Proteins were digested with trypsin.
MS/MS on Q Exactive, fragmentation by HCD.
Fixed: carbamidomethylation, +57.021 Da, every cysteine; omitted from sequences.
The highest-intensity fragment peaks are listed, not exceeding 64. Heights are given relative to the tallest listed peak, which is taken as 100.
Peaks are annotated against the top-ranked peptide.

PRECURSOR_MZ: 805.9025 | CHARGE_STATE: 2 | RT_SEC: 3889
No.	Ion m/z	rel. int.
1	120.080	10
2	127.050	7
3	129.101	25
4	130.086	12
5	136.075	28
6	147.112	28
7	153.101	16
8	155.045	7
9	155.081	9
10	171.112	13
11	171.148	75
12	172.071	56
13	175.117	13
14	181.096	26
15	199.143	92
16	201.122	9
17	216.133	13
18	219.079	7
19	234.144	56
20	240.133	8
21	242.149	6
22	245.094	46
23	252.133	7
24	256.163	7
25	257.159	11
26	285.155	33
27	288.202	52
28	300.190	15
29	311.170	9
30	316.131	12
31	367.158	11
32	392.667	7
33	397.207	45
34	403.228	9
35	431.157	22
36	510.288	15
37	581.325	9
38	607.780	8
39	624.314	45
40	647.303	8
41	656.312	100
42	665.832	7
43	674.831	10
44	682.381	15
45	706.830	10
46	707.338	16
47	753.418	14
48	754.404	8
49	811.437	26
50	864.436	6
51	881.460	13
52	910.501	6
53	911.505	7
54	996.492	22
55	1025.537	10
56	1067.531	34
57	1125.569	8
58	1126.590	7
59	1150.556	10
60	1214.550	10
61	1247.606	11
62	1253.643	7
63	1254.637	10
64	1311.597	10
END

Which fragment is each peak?
- y1 +K, 147.112
- y2 +S, 234.144
- y3 +Y, 397.207
- y4 +L, 510.288
- y5 +A, 581.325
- y6 +T, 682.381
- y7 +A, 753.418
- y8 +Q, 881.460
- y9 +D, 996.492
- y10 +A, 1067.531
- y11 +M(+15.99), 1214.550
- y11++, 607.780
- y12++ +P, 656.312
- y13++ +T, 706.830
- b2 +VV, 199.143
- b3 +T, 300.190
- y1-H2O, 129.101
- y1-NH3, 130.086
- y2-H2O, 216.133
- y8-NH3, 864.436
- y12-CH4SO++, 624.314
- y12-H2O++, 647.303
- a2, 171.148
- internal VT, 201.122
- internal M(+15.99)A, 219.079
- internal PM(+15.99), 245.094
- internal PM(+15.99)A, 316.131
- internal PM(+15.99)AD, 431.157
- imm. Y, 136.075
- y13++ isotope, 707.338

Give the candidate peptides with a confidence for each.
VVTPM(+15.99)ADQATALYSK (99%)
Probably co-isolated: GNLAGATNVGTLHDLR/2 at m/z 804.93, with b2 172.071, y1 175.117, b3 285.155, y2 288.202, y3 403.228, y7 811.437, y8 910.501